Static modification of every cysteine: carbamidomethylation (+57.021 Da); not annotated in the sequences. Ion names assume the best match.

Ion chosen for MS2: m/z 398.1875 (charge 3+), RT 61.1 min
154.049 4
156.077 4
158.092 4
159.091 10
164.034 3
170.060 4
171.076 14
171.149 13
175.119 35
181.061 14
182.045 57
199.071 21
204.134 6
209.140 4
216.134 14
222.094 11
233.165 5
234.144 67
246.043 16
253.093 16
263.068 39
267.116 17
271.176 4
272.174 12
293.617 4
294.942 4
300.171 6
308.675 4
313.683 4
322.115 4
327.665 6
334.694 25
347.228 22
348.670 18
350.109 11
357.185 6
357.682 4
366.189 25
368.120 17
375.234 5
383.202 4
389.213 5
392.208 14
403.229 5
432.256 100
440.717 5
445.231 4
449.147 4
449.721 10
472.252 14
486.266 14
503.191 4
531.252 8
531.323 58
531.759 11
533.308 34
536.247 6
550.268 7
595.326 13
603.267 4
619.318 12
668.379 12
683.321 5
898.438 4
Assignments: 175.12 is y1, 375.23 is y3, 432.26 is y4, 531.32 is y5, 668.38 is y6, 334.69 is y6++, 392.21 is y7++, 898.44 is y8, 449.72 is y8++, 531.25 is y9++, 158.09 is y1-NH3, 271.18 is y2-NH3, 383.20 is y7-H2O++, 440.72 is y8-H2O++, 267.12 is a2, 368.12 is internal DDH
Peptide: MYDDHVGSLR, probability 0.90
Formula: C50H77N15O17S | Theoretical neutral mass: 1191.5343 Da | Share of listed intensity explained: 35% | Backbone bonds with an ion: 8 of 9 | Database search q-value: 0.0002 | Protein: Quinoprotein ethanol dehydrogenase (exaA, Q9Z4J7)

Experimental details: Material from Pseudomonas aeruginosa PAO1 was analysed. Recorded for this sample: material: cells; medium: M9 minimal medium; time: 16 h (mid-log phase). Digestion protease: trypsin. Instrument | Q Exactive.